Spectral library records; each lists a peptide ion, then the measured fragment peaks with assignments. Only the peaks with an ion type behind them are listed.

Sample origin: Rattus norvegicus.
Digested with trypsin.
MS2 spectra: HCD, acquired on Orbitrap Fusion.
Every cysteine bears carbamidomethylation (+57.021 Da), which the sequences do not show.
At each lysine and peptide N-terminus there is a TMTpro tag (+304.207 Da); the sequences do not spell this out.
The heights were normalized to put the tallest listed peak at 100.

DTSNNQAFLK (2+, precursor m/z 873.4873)
120.0808,"3" immonium F / 243.1086,"3" int(NQ)
305.2144,"33" intact tag / 314.1458,"4" int(NQA)
357.1511,"2" int(NNQ) / 420.2414,"61" b1
428.1887,"2" int(NNQA) / 451.3199,"100" y1
493.2938,"6" a2 / 503.2787,"2" b2-H2O
521.2888,"24" b2 / 564.4039,"46" y2
580.3267,"3" a3 / 590.3101,"3" b3-H2O
608.3212,"16" b3 / 693.4616,"2" y3-H2O
694.3692,"6" a4 / 704.3544,"3" b4-H2O
711.4724,"44" y3 / 722.3640,"21" b4
782.5096,"31" y4 / 808.4117,"7" a5
819.3806,"2" b5-NH3 / 836.4067,"31" b5
864.4814,"6" precursor-H2O++ / 864.9753,"17" precursor-NH3++
893.5421,"6" y5-NH3 / 910.5671,"12" y5
936.4702,"10" a6 / 946.4534,"2" b6-H2O
947.4398,"6" b6-NH3 / 964.4649,"46" b6
1007.5076,"12" a7 / 1007.5822,"2" y6-NH3
1018.4776,"7" b7-NH3 / 1024.6124,"8" y6
1035.5022,"51" b7 / 1121.6248,"3" y7-NH3
1138.6565,"5" y7 / 1154.5768,"9" a8
1165.5460,"7" b8-NH3 / 1182.5707,"34" b8
1225.6874,"3" y8 / 1267.6572,"2" a9
1278.6262,"3" b9-NH3 / 1295.6555,"15" b9
1326.7336,"7" y9
Probability correct: 99%

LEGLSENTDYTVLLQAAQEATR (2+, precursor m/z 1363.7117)
136.0755,"4" immonium Y / 158.0924,"6" y1-NH3
175.1190,"28" y1 / 200.1028,"4" int(QA)
217.0819,"3" int(SE) / 244.0932,"3" int(EN)
259.1401,"8" y2-NH3 / 271.1401,"7" int(QAA)
276.1666,"9" y2 / 305.2144,"50" intact tag
314.2066,"3" int(TVL) / 330.1774,"3" y3-NH3
331.1251,"4" int(SEN) / 347.2038,"27" y3
390.3036,"53" a1 / 418.2985,"100" b1
476.2459,"9" y4 / 519.3460,"15" a2
547.3411,"65" b2 / 587.2779,"5" y5-NH3
604.3047,"12" y5 / 604.3625,"57" b3
675.3420,"21" y6 / 689.4515,"31" a4
717.4464,"49" b4 / 746.3779,"27" y7
776.4849,"4" a5 / 786.4689,"6" b5-H2O
804.4783,"25" b5 / 856.4289,"3" y8-H2O
857.4120,"4" y8-NH3 / 874.4370,"33" y8
915.5109,"6" b6-H2O / 933.5212,"18" b6
987.5208,"24" y9 / 1047.5636,"13" b7
1100.6053,"29" y10 / 1148.6108,"6" b8
1199.6747,"14" y11 / 1245.6251,"3" b9-H2O
1263.6393,"19" b9 / 1300.7212,"15" y12
1355.2064,"17" precursor-NH3++ / 1426.7114,"7" b10
1463.7847,"23" y13 / 1464.7894,"32" y13 isotope
1578.8099,"8" y14 / 1608.8060,"5" b12-H2O
1793.9062,"5" y16 / 1794.9039,"8" y16 isotope
Probability correct: 99%

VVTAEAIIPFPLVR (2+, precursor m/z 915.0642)
120.0808,"3" immonium F / 158.0924,"3" y1-NH3
175.1190,"37" y1 / 183.1491,"7" int(IP-CO)
201.0870,"4" int(AE) / 211.1441,"12" int(IP)
217.1336,"6" int(PF-CO) / 245.1285,"10" int(PF)
257.1607,"7" y2-NH3 / 272.1242,"3" int(AEA)
274.1874,"4" y2 / 302.1345,"3" int(TAE)
305.2145,"34" intact tag / 310.2126,"10" int(PLV)
342.1814,"4" int(PFP) / 358.2124,"3" int(IPF)
373.1718,"7" int(TAEA) / 376.2880,"49" a1
385.2085,"2" int(AEAI) / 401.2033,"3" int(VTAE)
404.2830,"100" b1 / 455.2654,"8" int(IPFP)
467.2976,"29" y4-NH3 / 475.3565,"7" a2
484.3243,"16" y4 / 503.3514,"41" b2
554.3336,"5" int(PFPLV) / 586.3890,"4" b3-H2O
604.3990,"16" b3 / 614.3663,"4" y5-NH3
631.3927,"3" y5 / 657.4251,"3" b4-H2O
675.4363,"12" b4 / 711.4189,"13" y6-NH3
728.4458,"42" y6 / 776.4838,"3" a5
804.4788,"24" b5 / 824.5029,"3" y7-NH3
841.5294,"16" y7 / 875.5161,"41" b6
906.0588,"5" precursor-H2O++ / 954.6135,"10" y8
960.6047,"3" a7 / 988.6000,"28" b7
1025.6509,"35" y9 / 1101.6843,"15" b8
1136.6838,"2" y10-H2O / 1154.6938,"14" y10
1225.7311,"20" y11 / 1326.7782,"38" y12
1425.8473,"46" y13
Probability correct: 99%

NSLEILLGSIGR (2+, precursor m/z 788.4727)
157.1083,"5" y1-H2O / 158.0924,"18" y1-NH3
173.1284,"6" int(SL-CO) / 175.1190,"54" y1
199.1804,"5" int(IL-CO) / 201.1233,"4" int(SL)
215.1139,"19" y2-NH3 / 227.1754,"4" int(IL)
232.1403,"18" y2 / 240.1343,"9" int(LGS-H2O)
243.1340,"4" int(LE) / 258.1449,"7" int(LGS)
284.1968,"4" int(LLG) / 305.2144,"14" intact tag
315.1658,"3" int(GSIG) / 328.1980,"11" y3-NH3
330.1660,"8" int(SLE) / 345.2244,"13" y3
356.2177,"5" int(LEI) / 371.2287,"4" int(LLGS)
391.2624,"11" a1 / 414.2459,"6" y4-H2O
419.2574,"44" b1 / 443.2501,"7" int(SLEI)
472.2513,"8" y5-NH3 / 478.2942,"9" a2
489.2780,"40" y5 / 506.2894,"29" b2
585.3348,"7" y6-NH3 / 591.3787,"7" a3
602.3622,"30" y6 / 619.3733,"23" b3
698.4188,"4" y7-NH3 / 715.4463,"26" y7
720.4208,"10" a4 / 748.4160,"100" b4
779.4677,"18" precursor-H2O++ / 779.9626,"22" precursor-NH3++
828.5302,"57" y8 / 833.5038,"6" a5
861.4999,"77" b5 / 946.5879,"4" a6
957.5715,"25" y9 / 974.5835,"43" b6
1070.6566,"18" y10 / 1087.6672,"10" b7
1144.6917,"5" b8 / 1157.6882,"34" y11
1213.7109,"6" b9-H2O / 1231.7222,"4" b9
Probability correct: 99%